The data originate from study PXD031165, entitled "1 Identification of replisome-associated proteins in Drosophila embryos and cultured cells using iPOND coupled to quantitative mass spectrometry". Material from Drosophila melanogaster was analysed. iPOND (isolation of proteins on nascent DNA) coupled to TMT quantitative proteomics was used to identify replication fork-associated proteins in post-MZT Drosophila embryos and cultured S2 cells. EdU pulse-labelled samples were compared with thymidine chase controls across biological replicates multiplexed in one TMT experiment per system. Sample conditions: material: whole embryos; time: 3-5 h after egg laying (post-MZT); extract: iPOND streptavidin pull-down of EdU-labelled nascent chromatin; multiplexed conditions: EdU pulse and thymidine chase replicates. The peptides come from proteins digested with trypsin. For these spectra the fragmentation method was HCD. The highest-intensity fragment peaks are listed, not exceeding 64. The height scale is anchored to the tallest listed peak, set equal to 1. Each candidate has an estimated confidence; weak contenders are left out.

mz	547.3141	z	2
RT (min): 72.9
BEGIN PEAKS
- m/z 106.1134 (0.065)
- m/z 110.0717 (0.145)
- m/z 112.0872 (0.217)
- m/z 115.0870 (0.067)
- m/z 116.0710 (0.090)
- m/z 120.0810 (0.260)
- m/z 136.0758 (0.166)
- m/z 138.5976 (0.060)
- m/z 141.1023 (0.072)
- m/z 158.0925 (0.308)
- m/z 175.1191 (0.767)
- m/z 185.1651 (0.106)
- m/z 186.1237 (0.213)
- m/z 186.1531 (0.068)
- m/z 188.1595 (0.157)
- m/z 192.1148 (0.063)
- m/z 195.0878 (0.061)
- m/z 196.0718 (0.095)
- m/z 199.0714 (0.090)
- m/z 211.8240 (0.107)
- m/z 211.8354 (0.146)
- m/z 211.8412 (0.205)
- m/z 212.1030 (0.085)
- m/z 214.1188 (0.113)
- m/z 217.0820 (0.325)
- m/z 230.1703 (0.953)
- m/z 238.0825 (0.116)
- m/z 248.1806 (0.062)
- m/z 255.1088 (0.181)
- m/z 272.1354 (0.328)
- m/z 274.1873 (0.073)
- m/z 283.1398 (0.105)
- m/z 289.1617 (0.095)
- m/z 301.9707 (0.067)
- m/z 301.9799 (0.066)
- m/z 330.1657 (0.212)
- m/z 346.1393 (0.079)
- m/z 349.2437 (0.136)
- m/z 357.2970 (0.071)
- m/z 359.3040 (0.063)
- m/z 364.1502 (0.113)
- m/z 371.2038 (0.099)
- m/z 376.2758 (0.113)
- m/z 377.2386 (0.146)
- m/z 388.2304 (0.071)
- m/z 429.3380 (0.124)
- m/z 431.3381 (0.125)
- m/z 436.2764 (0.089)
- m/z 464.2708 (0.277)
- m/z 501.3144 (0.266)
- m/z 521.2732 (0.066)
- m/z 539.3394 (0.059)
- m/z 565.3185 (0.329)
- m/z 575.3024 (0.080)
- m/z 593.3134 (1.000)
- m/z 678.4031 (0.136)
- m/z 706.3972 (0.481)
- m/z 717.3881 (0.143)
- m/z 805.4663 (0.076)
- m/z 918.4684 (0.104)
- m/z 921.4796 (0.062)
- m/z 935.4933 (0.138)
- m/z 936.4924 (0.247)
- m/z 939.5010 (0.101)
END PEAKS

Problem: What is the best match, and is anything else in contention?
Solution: {"(tmt)-FSELVNR": 0.99}

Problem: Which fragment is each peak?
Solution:
175.1191	y1
289.1617	y2
388.2304	y3
501.3144	y4
717.3881	y6
377.2386	b1
464.2708	b2
593.3134	b3
706.3972	b4
805.4663	b5
158.0925	y1-NH3
272.1354	y2-NH3
371.2038	y3-NH3
575.3024	b3-H2O
349.2437	a1
436.2764	a2
565.3185	a3
678.4031	a4
186.1237	internal VN-CO
199.0714	internal SE-H2O
214.1188	internal VN
217.0820	internal SE
330.1657	internal SEL
112.0872	imm(R-NH3)
120.0810	imm(F)
230.1703	intact tag

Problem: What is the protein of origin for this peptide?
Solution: Dipeptidyl peptidase 3 (DppIII, Q9VHR8), residues 401 to 407; it is shared, with other genes numbering 2.

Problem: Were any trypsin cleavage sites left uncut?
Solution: None present.